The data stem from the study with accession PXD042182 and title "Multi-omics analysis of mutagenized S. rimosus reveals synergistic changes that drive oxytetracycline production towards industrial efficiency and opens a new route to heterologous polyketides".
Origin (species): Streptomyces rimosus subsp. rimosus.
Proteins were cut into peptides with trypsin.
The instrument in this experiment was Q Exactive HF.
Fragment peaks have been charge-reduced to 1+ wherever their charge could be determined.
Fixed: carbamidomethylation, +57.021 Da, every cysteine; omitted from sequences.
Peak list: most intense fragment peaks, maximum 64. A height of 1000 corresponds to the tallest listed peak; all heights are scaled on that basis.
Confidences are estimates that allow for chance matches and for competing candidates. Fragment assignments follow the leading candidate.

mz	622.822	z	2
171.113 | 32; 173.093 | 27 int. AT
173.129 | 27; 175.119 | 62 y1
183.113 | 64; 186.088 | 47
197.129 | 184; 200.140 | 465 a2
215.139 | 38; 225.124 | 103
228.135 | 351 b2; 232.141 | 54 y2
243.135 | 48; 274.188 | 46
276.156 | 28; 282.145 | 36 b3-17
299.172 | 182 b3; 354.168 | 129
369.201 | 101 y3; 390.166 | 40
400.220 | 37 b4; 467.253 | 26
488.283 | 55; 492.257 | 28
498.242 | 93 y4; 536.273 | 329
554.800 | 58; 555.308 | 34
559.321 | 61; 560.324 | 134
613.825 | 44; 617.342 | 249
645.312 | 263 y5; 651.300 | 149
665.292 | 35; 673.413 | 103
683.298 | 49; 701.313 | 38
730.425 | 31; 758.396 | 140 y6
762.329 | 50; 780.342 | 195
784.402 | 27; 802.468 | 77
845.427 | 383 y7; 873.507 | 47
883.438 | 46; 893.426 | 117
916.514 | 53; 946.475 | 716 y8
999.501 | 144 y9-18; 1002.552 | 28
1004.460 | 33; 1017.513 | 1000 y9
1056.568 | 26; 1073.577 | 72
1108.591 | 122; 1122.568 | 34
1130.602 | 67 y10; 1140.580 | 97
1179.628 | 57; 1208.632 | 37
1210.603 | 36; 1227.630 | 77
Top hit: NLATSLFEHGR, near certain
PTMs: none
Molecular formula: C54H85N17O17
Matched intensity: 54%
Bond coverage: 10 of 10
Protein's organism: Streptomyces rimosus
Precursor neutral mass: 1243.629 Da
Residues whose order the peaks leave open: none